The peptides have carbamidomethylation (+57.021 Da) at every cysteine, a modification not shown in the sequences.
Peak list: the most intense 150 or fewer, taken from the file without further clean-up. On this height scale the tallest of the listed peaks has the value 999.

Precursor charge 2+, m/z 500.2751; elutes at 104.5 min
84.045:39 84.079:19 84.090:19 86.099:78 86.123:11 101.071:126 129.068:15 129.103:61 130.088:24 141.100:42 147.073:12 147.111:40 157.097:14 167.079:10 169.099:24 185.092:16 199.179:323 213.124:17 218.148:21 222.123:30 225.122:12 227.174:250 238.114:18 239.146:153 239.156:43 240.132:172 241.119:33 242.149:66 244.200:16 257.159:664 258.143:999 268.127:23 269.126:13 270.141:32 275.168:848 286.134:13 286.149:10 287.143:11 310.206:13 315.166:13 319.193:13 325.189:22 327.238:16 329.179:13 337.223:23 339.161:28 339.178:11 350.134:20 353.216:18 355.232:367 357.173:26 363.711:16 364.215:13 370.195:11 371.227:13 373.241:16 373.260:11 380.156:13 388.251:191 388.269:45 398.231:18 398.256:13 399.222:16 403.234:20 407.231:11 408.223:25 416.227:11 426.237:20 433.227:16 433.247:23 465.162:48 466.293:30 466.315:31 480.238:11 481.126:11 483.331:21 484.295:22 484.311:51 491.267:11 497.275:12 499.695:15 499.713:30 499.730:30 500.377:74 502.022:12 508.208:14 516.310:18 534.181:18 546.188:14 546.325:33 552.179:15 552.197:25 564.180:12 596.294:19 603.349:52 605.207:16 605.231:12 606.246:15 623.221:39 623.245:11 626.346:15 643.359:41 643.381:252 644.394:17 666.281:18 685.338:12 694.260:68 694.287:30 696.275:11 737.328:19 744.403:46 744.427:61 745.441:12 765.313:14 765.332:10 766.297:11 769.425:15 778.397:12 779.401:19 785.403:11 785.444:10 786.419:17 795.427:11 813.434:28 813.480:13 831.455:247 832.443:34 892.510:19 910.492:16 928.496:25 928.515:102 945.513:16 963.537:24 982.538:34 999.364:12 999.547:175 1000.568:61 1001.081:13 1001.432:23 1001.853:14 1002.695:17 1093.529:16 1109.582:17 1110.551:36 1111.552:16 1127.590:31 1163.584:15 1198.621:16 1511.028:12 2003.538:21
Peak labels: 147.111 is y1, 218.148 is y2, 319.193 is y3, 433.247 is y4, 546.325 is y5, 643.381 is y6, 744.427 is y7, 831.455 is y8, 416.227 is y8^2+, 928.515 is y9, 169.099 is b2, 357.173 is b4, 129.103 is y1-H2O, 130.088 is y1-NH3, 626.346 is y6-NH3, 363.711 is y7-H2O^2+, 813.434 is y8-H2O, 407.231 is y8-H2O^2+, 910.492 is y9-H2O, 238.114 is b3-H2O, 339.161 is b4-H2O, 141.100 is a2, 491.267 is parent-H2O^2+, 999.547 is parent, 86.099 is L/I immonium, 364.215 is y7-H2O^2+ isotope
Peptide call: APSTPLNTAK
Match probability: 99%
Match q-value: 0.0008 | Protein match: Cell division protein FtsA (ftsA, A0AB37UZ20) | Protein positions: 457-466 | Measured neutral mass: 998.536 Da | Residues whose order the peaks leave open: none

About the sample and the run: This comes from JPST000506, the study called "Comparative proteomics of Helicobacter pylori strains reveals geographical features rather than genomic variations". Conditions of this sample: organism: Helicobacter pylori. For digestion, trypsin was used.